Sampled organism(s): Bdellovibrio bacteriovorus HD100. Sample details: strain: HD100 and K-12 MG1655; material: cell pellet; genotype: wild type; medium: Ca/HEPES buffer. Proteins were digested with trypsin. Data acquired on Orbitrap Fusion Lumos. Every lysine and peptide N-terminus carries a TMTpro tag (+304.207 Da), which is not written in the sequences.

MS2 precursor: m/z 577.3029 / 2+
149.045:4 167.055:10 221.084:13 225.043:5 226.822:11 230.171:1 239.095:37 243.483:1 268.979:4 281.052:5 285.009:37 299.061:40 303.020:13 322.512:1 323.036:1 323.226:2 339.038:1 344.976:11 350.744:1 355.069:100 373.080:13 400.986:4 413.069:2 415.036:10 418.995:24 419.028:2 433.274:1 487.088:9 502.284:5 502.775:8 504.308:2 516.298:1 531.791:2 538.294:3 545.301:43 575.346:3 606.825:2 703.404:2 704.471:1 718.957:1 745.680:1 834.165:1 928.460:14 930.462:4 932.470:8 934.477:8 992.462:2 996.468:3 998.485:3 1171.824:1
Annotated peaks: 433.274: b2 +GA; 504.308: b3 +A; 575.346: b4 +A; 703.404: b5 +Q; 545.301: p-CH4SO^2
Peptide matches:
* GAAAQM(ox)ER, highly likely
Modified residues: oxidation on M6
Theoretical neutral mass: 1152.5882 Da
Error: +2.6 ppm
Intensity explained: 11%
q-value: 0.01
Precursor neutral mass: 1152.591 Da
Order not shown by the fragments: G1-A2, M6-R8